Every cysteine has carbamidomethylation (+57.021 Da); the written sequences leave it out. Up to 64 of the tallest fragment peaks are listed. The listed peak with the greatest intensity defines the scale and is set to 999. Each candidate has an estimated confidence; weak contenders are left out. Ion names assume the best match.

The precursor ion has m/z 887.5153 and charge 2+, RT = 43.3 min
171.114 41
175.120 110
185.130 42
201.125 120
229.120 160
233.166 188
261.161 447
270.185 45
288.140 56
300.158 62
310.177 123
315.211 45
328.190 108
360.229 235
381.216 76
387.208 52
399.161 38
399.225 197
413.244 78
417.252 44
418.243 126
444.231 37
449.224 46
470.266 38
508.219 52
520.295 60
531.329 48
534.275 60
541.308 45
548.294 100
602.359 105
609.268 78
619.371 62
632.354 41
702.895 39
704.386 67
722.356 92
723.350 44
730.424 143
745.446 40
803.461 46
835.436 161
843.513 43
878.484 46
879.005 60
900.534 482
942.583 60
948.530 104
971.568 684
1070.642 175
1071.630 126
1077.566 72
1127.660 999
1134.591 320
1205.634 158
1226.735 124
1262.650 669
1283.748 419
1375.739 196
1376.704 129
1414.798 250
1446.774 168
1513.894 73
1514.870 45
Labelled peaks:
mz,ion
171.114,int(VA)
175.120,y1
185.130,int(AI)
233.166,int(FI-CO)
261.161,int(FI)
288.140,int(MGV)
360.229,b3
418.243,y4
449.224,int(FIMG)
531.329,y5
548.294,b5
602.359,y6
704.386,b7
730.424,y7
803.461,b8
843.513,y8
879.005,p-NH3++
900.534,y9
971.568,y10
1070.642,y11
1127.660,y12
1226.735,y13
1283.748,y14
1414.798,y15
Putative peptide: VFIMGVGVAGLQAIATAR (90%)
Modified residues: none; Molecular formula: C80H136N22O21S; Monoisotopic mass: 1772.9971 Da; Intensity explained: 55%; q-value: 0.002; Measured neutral mass: 1773.016 Da

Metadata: The study's record names Methylocystis rosea SV97 and Methylocapsa palsarum. Experimental condition: strain: MG08; material: cells from filter culture. Digestion was done with trypsin. The measurements used Orbitrap Exploris 480 as the mass spectrometer and HCD for fragmentation.